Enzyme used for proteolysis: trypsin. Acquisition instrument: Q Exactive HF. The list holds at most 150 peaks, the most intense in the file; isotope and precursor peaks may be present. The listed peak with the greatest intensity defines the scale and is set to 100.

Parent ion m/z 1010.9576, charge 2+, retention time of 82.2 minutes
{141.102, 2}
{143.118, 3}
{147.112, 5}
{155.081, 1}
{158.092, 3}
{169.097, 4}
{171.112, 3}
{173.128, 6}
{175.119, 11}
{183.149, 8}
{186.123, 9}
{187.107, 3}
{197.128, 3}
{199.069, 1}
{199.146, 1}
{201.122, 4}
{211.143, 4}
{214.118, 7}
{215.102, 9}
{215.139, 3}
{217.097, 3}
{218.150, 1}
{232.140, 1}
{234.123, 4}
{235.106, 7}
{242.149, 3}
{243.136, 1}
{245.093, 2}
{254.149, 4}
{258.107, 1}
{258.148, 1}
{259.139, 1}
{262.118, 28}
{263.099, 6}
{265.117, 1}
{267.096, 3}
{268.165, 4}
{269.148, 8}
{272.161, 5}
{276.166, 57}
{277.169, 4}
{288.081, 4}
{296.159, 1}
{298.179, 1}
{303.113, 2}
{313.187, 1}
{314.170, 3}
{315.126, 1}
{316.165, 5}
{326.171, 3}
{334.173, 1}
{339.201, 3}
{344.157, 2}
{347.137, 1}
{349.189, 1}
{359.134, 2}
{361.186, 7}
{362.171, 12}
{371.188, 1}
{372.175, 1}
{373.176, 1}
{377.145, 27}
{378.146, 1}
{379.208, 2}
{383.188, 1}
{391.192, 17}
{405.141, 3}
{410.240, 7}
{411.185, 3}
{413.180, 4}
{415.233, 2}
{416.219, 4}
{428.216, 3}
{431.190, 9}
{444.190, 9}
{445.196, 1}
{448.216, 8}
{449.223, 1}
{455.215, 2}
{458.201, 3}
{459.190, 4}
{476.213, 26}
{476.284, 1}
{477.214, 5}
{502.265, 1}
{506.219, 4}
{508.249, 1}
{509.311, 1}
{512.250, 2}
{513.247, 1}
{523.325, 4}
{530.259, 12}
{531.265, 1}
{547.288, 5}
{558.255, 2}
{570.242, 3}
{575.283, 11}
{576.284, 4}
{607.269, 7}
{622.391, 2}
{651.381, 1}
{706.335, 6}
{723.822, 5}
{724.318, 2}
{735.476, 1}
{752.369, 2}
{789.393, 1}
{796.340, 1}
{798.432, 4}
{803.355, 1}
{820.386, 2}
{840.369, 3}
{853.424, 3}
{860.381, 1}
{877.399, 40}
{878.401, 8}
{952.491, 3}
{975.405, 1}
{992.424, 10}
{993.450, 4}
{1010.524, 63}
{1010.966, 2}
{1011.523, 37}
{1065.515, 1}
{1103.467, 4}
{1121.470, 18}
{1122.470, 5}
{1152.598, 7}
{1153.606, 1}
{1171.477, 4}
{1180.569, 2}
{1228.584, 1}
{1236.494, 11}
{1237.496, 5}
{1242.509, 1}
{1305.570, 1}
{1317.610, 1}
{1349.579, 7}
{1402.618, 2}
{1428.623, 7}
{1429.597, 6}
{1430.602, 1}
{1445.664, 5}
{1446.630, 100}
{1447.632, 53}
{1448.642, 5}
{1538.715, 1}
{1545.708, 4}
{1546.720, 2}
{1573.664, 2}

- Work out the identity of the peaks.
  175.119 y1 +R; 276.166 y2 +T; 391.192 y3 +D; 506.219 y4 +D; 607.269 y5 +T; 706.335 y6 +V; 820.386 y7 +N; 877.399 y8 +G; 992.424 y9 +N(+0.98); 1121.470 y10 +E; 1236.494 y11 +D; 1349.579 y12 +L; 1446.630 y13 +P; 723.822 y13++; 1545.708 y14 +V; 215.102 b2 +VD; 362.171 b3 +F; 476.213 b4 +N; 575.283 b5 +V; 158.092 y1-NH3; 259.139 y2-NH3; 803.355 y7-NH3; 860.381 y8-NH3; 975.405 y9-NH3; 1103.467 y10-H2O; 1428.623 y13-H2O; 1429.597 y13-NH3; 344.157 b3-H2O; 458.201 b4-H2O; 459.190 b4-NH3; 558.255 b5-NH3; 187.107 a2; 334.173 a3; 448.216 a4; 547.288 a5; 173.128 int VT-CO; 183.149 int PL-CO; 186.123 int NV-CO; 197.128 int VP; 201.122 int VT; 211.143 int PL; 214.118 int NV; 234.123 int FN-CO; 262.118 int FN; 326.171 int PLD; 361.186 int FNV; 377.145 int DFN; 455.215 int PLDE; 570.242 int PLDEN(+0.98); 277.169 y2 13C; 378.146 int DFN 13C; 449.223 a4 13C; 477.214 b4 13C; 576.284 b5 13C; 724.318 y13++ 13C; 878.401 y8 13C; 1122.470 y10 13C; 1237.496 y11 13C; 1430.602 y13-NH3 13C; 1447.632 y13 13C; 1448.642 y13 13C2; 1546.720 y14 13C

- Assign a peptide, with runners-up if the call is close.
  1. VDFNVPLDEN(+0.98)GNVTDDTR - 99%

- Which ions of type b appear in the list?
  b2, b3, b4 and b5.

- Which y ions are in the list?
  y1, y2, y3, y4, y5, y6, y7, y8, y9, y10, y11, y12, y13 and y14.